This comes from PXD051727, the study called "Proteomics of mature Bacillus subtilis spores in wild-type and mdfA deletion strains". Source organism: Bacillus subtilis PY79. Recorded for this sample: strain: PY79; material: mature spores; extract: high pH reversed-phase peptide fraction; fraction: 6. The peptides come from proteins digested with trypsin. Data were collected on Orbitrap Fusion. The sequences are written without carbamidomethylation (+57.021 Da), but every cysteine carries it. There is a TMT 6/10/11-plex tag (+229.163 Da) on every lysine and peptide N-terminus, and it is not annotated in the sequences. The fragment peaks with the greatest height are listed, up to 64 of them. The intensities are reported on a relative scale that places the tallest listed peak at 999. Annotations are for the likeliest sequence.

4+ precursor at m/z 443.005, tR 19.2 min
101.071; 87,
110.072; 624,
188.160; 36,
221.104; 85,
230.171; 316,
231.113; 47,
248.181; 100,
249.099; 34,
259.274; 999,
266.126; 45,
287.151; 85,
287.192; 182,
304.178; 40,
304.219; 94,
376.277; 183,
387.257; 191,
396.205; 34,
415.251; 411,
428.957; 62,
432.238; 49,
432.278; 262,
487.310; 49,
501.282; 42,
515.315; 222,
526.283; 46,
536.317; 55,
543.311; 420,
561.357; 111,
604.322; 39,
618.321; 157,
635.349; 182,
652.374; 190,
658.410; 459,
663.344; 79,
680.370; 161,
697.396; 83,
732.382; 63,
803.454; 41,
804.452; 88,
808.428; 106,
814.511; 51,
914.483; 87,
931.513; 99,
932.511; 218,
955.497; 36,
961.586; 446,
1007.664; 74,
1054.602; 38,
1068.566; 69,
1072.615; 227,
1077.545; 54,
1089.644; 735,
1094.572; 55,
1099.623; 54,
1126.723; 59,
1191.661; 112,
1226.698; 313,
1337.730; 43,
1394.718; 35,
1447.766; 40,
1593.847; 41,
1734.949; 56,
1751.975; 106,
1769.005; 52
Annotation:
376.277  y1
561.357  y3
658.410  y4
814.511  y5
961.586  y6
1089.644  y7
1226.698  y8
287.192  b1
415.251  b2
543.311  b3
680.370  b4
808.428  b5
955.497  b6
487.310  y2-17
1072.615  y7-17
1337.730  y9-17
526.283  b3-17
663.344  b4-17
396.205  b5-17^2+
1094.572  b7-17
387.257  a2
515.315  a3
652.374  a4
1769.005  prec
266.126  int. QH
304.178  int. FR
432.238  int. QFR
101.071  imm. Q
110.072  imm. H
230.171  tag ion
Top candidate: GQQHQFRPGQK [0.99]
Monoisotopic mass: 1767.9898 Da; Bonds covered: 9 of 10; From protein: Uncharacterized protein YjzC (yjzC, O34585); Protein's organism: Bacillus subtilis; Observed mass: 1767.991 Da; Residues the ladder does not order: G9-Q10